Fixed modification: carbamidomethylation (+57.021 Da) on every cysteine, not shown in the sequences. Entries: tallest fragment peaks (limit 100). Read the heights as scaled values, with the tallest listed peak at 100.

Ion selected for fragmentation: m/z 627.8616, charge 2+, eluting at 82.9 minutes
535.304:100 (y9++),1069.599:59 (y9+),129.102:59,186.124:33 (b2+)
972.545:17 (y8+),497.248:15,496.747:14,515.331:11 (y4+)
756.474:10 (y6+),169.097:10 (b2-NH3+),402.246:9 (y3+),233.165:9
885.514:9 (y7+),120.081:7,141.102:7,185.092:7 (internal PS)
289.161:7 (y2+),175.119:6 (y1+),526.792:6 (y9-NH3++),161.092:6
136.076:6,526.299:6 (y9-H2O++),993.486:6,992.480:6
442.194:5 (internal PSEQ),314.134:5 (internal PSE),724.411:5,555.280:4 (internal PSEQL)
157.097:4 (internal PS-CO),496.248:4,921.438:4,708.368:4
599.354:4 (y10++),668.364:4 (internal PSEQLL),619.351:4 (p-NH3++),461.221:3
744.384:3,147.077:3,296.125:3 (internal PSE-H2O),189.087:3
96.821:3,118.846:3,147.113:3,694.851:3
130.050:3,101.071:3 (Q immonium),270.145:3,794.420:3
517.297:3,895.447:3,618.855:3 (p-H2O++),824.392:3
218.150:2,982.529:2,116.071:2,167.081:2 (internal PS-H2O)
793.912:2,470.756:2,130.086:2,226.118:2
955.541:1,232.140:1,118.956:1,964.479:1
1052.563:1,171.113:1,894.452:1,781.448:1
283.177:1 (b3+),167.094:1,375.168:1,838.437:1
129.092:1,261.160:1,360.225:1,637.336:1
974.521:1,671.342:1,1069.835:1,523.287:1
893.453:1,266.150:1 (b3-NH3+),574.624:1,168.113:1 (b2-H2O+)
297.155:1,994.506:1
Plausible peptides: {"GKPSEQLLINR": 0.99}
Mods: none
Molecular formula: C54H95N17O17
Calculated mass: 1253.7092 Da
Precursor mass error: -0.4 ppm
Observed mass: 1253.709 Da

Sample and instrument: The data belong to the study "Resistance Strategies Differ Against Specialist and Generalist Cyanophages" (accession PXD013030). Conditions of this sample: organism: Synechococcus; treatment: uninfected. Peptides were generated by digestion with trypsin. Acquisition: HCD on Q Exactive.